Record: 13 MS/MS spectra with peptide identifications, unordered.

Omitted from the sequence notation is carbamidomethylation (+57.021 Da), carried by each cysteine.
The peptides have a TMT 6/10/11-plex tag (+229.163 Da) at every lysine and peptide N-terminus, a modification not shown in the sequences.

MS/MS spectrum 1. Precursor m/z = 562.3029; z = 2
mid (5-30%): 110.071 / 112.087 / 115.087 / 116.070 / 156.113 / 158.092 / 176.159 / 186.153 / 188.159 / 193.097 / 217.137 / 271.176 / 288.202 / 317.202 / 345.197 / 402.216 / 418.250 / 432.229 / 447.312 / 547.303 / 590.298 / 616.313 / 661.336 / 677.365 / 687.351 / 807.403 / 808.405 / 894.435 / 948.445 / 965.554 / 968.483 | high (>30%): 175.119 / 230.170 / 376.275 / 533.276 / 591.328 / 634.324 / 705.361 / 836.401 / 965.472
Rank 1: STDTAMLR
Estimated confidence: confident
PTMs: only the fixed ones
Elemental formula: C43[13C]4H83N12[15N]O16S
Calculated monoisotopic mass: 1122.5906 Da
Cleavages seen: 7 of 7
Fragment matches:
175.12 y1
288.20 y2
591.33 y5
807.40 y7
317.20 b1
418.25 b2
533.28 b3
634.32 b4
705.36 b5
836.40 b6
158.09 y1-NH3
271.18 y2-NH3
402.22 y3-NH3
616.31 b4-H2O
687.35 b5-H2O
677.37 a5
808.41 a6
112.09 Imm-R-NH3
230.17 whole tag

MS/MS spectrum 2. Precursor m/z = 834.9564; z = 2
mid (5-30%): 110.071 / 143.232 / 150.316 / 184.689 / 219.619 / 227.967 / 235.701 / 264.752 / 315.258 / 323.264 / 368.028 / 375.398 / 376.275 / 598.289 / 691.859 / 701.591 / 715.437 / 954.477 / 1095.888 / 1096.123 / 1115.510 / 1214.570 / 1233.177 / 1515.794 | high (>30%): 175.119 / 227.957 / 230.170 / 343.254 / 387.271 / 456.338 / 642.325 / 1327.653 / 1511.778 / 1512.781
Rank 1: LLVCHSNNDVLR
Estimated confidence: probable
PTMs: only the fixed ones
Elemental formula: C68[13C]4H122N21[15N]O21S
Calculated monoisotopic mass: 1667.8980 Da
Cleavages seen: 5 of 11
Source protein: Bifunctional glutamate/proline--tRNA ligase (GluProRS, P28668)
Fragment matches:
175.12 y1
387.27 y3
954.48 y8
343.25 b1
456.34 b2
715.44 b4
598.29 y10-H2O++
315.26 a1
110.07 Imm-H
230.17 whole tag

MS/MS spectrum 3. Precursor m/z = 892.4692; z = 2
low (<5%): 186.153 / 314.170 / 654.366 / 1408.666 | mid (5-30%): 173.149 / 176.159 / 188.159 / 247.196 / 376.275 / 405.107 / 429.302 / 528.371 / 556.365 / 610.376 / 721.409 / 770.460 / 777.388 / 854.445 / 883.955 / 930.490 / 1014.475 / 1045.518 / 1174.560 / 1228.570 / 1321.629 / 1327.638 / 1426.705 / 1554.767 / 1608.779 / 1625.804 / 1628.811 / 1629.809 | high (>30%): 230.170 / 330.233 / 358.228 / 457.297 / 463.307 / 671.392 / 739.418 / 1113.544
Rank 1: QVVDVCDEFSK
Estimated confidence: confident
PTMs: only the fixed ones
Elemental formula: C72[13C]8H128N16[15N]2O25S
Calculated monoisotopic mass: 1782.9228 Da
Cleavages seen: 10 of 10
Fragment matches:
376.28 y1
463.31 y2
610.38 y3
739.42 y4
854.45 y5
1014.48 y6
1113.54 y7
1228.57 y8
1327.64 y9
1426.71 y10
358.23 b1
457.30 b2
556.37 b3
671.39 b4
770.46 b5
930.49 b6
1045.52 b7
1174.56 b8
1321.63 b9
1408.67 b10
721.41 y4-H2O
654.37 b4-NH3
330.23 a1
429.30 a2
528.37 a3
883.96 prec-NH3++
314.17 internal VVD
405.11 internal CDE
230.17 whole tag

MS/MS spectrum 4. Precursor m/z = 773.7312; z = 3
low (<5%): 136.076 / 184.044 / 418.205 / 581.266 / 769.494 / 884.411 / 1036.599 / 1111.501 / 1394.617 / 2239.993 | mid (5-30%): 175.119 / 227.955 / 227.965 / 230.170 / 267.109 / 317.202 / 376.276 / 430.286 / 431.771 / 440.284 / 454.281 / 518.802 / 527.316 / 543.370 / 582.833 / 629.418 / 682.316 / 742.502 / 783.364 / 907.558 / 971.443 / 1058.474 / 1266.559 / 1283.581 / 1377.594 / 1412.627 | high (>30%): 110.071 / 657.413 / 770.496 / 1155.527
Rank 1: SILNLHEQPSSTTTYGGER
Estimated confidence: confident
PTMs: only the fixed ones
Elemental formula: C96[13C]4H160N27[15N]O35
Calculated monoisotopic mass: 2318.1705 Da
Cleavages seen: 16 of 18
Source protein: SAXO downstream of blistered (Sdb, A1Z9M5)
Fragment matches:
175.12 y1
418.21 y4
581.27 y5
682.32 y6
783.36 y7
884.41 y8
971.44 y9
1058.47 y10
1155.53 y11
1283.58 y12
1412.63 y13
317.20 b1
430.29 b2
543.37 b3
657.41 b4
770.50 b5
907.56 b6
454.28 b6++
1036.60 b7
518.80 b7++
582.83 b8++
1266.56 y12-NH3
1394.62 y13-H2O
629.42 a4
742.50 a5
267.11 internal HE
110.07 Imm-H
136.08 Imm-Y
230.17 whole tag

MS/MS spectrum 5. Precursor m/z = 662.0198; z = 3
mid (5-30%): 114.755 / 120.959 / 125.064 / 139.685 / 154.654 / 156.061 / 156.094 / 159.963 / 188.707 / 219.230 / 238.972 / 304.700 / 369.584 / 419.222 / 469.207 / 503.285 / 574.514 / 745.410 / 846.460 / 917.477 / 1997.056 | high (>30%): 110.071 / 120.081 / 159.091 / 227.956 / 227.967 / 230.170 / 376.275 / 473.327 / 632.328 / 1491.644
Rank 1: CLEITNCFPFPK
Estimated confidence: confident
PTMs: only the fixed ones
Elemental formula: C85[13C]8H144N18[15N]2O23S2
Calculated monoisotopic mass: 1983.0364 Da
Cleavages seen: 6 of 11
Source protein: Eukaryotic translation initiation factor 3 subunit H (eIF3h, Q9U9Q4)
Fragment matches:
376.28 y1
473.33 y2
503.29 b2
632.33 b3
745.41 b4
846.46 b5
120.08 Imm-F
230.17 whole tag

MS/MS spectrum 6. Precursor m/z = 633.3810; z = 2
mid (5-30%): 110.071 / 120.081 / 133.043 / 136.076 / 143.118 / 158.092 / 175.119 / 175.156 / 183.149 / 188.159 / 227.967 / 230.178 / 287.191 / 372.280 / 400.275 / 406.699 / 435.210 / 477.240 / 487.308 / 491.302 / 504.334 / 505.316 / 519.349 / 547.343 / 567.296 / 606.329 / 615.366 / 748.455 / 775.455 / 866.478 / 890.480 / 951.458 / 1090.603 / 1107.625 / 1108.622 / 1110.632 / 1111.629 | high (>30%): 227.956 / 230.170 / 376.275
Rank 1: GLFIDDK
Estimated confidence: confident
PTMs: only the fixed ones
Elemental formula: C53[13C]8H98N10[15N]2O16
Calculated monoisotopic mass: 1264.7433 Da
Cleavages seen: 6 of 6
Source protein: ORF (ORF, Q8I7Q1)
Fragment matches:
376.28 y1
491.30 y2
606.33 y3
866.48 y5
287.19 b1
400.28 b2
547.34 b3
775.46 b5
890.48 b6
372.28 a2
519.35 a3
120.08 Imm-F
230.17 whole tag

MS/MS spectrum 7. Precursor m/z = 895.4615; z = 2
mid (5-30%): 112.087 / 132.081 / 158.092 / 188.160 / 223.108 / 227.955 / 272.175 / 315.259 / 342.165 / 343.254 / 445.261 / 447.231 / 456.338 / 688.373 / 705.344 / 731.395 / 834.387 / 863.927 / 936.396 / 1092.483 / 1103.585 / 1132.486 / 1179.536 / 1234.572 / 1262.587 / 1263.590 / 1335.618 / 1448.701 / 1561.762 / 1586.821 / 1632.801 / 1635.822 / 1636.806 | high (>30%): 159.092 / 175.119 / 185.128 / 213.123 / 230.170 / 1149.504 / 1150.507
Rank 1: SQMEELCAPVLQR
Estimated confidence: probable
PTMs: only the fixed ones
Elemental formula: C72[13C]4H129N20[15N]O24S2
Calculated monoisotopic mass: 1788.9065 Da
Cleavages seen: 4 of 12
Source protein: Hsc70Cb, isoform G (Hsp110, M9MSL3)
Fragment matches:
175.12 y1
445.26 b2
705.34 b4
834.39 b5
158.09 y1-NH3
112.09 Imm-R-NH3
230.17 whole tag

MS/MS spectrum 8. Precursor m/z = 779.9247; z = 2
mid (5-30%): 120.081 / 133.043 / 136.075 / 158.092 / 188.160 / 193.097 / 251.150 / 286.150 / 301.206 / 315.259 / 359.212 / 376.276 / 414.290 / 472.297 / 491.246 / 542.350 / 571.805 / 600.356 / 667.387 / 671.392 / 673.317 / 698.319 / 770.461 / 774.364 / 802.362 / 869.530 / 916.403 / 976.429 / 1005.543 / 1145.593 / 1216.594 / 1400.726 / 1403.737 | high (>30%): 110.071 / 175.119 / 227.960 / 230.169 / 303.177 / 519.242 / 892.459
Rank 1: LEQYEIHIER
Estimated confidence: confident
PTMs: only the fixed ones
Elemental formula: C67[13C]4H112N17[15N]O21
Calculated monoisotopic mass: 1557.8354 Da
Cleavages seen: 7 of 9
Fragment matches:
175.12 y1
667.39 y5
1216.59 y9
472.30 b2
600.36 b3
892.46 b5
1005.54 b6
571.81 b7++
158.09 y1-NH3
286.15 y2-H2O
315.26 a1
110.07 Imm-H
136.08 Imm-Y
230.17 whole tag

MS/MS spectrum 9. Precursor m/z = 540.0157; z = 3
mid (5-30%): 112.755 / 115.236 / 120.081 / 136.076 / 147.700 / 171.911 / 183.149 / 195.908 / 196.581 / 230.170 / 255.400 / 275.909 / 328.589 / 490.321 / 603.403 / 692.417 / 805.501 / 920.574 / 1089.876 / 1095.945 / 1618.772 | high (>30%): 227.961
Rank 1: ITFTLPLINK
Estimated confidence: probable
PTMs: only the fixed ones
Elemental formula: C72[13C]8H134N14[15N]2O18
Calculated monoisotopic mass: 1617.0271 Da
Cleavages seen: 4 of 9
Source protein: Probable 6-phosphogluconolactonase (Pgls, Q9VZ64)
Fragment matches:
490.32 y2
603.40 y3
692.42 b4
805.50 b5
120.08 Imm-F
230.17 whole tag

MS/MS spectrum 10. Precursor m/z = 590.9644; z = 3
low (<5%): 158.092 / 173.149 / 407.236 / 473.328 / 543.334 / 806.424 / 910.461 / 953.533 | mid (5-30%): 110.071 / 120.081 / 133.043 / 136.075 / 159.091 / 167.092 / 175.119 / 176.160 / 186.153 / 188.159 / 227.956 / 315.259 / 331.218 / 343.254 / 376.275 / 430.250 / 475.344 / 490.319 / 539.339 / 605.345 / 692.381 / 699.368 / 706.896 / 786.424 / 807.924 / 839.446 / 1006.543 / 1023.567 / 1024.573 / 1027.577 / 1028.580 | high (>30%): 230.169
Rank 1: TFETSGGYCYK
Estimated confidence: probable
PTMs: only the fixed ones
Elemental formula: C74[13C]8H121N15[15N]2O24S
Calculated monoisotopic mass: 1769.8700 Da
Cleavages seen: 4 of 10
Source protein: Nuclear pore complex protein Nup160 homolog (Nup160, Q9VKJ3)
Fragment matches:
376.28 y1
539.34 y2
699.37 y3
331.22 b1
120.08 Imm-F
133.04 Imm-C(cam)
136.08 Imm-Y
230.17 whole tag

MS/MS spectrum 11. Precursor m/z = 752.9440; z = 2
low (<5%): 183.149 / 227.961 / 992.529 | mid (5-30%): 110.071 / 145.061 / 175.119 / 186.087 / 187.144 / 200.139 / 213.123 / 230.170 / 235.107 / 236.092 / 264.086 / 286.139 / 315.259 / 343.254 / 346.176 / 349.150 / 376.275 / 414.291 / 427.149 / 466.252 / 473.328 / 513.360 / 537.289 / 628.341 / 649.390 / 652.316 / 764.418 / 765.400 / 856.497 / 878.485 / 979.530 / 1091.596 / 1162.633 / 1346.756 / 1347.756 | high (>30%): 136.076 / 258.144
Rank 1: LAVLDDCIK
Estimated confidence: confident
PTMs: only the fixed ones
Elemental formula: C61[13C]8H119N13[15N]2O19S
Calculated monoisotopic mass: 1503.8736 Da
Cleavages seen: 6 of 8
Source protein: Tripeptidyl-peptidase 2 (TppII, Q9V6K1)
Fragment matches:
376.28 y1
649.39 y3
764.42 y4
992.53 y6
1091.60 y7
1162.63 y8
343.25 b1
414.29 b2
513.36 b3
856.50 b6
315.26 a1
230.17 whole tag

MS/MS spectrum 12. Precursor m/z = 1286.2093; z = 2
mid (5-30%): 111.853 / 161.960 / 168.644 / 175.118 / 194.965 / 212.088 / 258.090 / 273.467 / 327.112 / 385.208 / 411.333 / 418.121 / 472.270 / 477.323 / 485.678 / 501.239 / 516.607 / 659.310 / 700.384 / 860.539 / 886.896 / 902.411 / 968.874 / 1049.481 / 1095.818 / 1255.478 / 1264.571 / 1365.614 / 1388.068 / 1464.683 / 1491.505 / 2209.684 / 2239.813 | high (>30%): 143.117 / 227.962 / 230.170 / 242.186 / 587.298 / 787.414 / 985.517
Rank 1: NQDLSPTPSEQTAIGNLVTK
Estimated confidence: probable
PTMs: only the fixed ones
Elemental formula: C105[13C]8H189N27[15N]2O38
Calculated monoisotopic mass: 2570.3957 Da
Cleavages seen: 7 of 19
Source protein: Interleukin enhancer-binding factor 2 homolog (CG5641, Q9VG73)
Fragment matches:
477.32 y2
860.54 y6
472.27 b2
587.30 b3
700.38 b4
787.41 b5
985.52 b7
230.17 whole tag

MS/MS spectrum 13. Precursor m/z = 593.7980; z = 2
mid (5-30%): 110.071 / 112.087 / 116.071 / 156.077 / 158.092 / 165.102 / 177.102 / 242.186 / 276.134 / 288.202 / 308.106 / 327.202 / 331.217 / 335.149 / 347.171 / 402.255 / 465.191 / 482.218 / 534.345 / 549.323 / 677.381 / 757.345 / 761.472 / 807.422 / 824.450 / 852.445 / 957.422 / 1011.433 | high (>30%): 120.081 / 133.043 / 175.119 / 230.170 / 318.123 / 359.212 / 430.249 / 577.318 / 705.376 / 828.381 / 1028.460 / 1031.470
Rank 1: EAFQFCR
Estimated confidence: confident
PTMs: only the fixed ones
Elemental formula: C50[13C]4H80N13[15N]O14S
Calculated monoisotopic mass: 1185.5804 Da
Cleavages seen: 6 of 6
Fragment matches:
175.12 y1
335.15 y2
482.22 y3
757.35 y5
828.38 y6
359.21 b1
430.25 b2
577.32 b3
705.38 b4
852.45 b5
158.09 y1-NH3
318.12 y2-NH3
465.19 y3-NH3
331.22 a1
402.26 a2
549.32 a3
677.38 a4
824.45 a5
276.13 internal FQ
308.11 internal FC
347.17 internal AFQ
112.09 Imm-R-NH3
120.08 Imm-F
133.04 Imm-C(cam)
230.17 whole tag

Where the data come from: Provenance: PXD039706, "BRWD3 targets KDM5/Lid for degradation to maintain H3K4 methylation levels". The sample was obtained from Drosophila melanogaster. Conditions of this sample: material: embryos; time: 18-24 h after egg laying; extract: anti-HA immunoprecipitation; mixed conditions: BRWD3-HA IP and Oregon-R control IP, 3 replicates each. The peptides come from proteins digested with trypsin. How were the spectra acquired? On Orbitrap Fusion, using HCD.